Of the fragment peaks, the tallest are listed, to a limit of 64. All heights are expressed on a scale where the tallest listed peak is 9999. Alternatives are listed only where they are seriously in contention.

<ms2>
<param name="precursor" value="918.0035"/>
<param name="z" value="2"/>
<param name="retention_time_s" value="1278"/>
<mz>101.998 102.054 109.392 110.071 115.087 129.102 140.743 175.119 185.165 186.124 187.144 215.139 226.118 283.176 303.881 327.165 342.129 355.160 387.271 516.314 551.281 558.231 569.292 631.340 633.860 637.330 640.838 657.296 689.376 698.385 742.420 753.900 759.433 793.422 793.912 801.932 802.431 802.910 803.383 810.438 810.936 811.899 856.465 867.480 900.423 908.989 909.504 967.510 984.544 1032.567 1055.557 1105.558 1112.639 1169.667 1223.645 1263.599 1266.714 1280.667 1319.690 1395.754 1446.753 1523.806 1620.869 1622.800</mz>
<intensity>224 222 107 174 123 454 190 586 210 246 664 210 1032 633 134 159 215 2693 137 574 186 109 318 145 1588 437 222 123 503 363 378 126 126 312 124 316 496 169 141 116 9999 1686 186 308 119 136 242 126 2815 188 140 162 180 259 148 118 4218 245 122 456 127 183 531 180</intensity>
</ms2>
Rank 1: TLPQEPGKPQKDEVLR - very strong, 99%
Mods: none | Elemental formula: C80H135N23O26 | Error: -1.3 ppm | Matched intensity: 81% | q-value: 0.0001 | Source protein: Microtubule-associated protein 1A (MAP1A, P78559) | Protein positions: 1124-1139 | Precursor neutral mass: 1833.992 Da | Stretches of unproven order: P9-Q10, V14-L15
Fragment matches:
mz,ion
102.054,imm(E)
175.119,y_1
186.124,int(GK)
187.144,a_2
215.139,b_2
226.118,int(PQ)
283.176,int(PGK)
355.160,int(PQE)
387.271,y_3
516.314,y_4
551.281,b_5-H2O
569.292,b_5
631.340,y_5
633.860,y_11^2+
637.330,int(PQEPGK)
689.376,y_12-H2O^2+
698.385,y_12^2+
753.900,y_13-NH3^2+
759.433,y_6
801.932,y_14-H2O^2+
802.431,y_14-NH3^2+
810.936,y_14^2+
867.480,y_15^2+
908.989,prec-H2O^2+
967.510,y_8-NH3
984.544,y_8
1112.639,y_9
1169.667,y_10
1266.714,y_11
1319.690,b_12
1395.754,y_12
1523.806,y_13
1620.869,y_14

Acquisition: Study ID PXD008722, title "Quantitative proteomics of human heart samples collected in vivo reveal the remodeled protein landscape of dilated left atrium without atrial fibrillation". Sample: Homo sapiens. Enzymatic digestion was performed using trypsin. Instrument and fragmentation method: Q Exactive, HCD.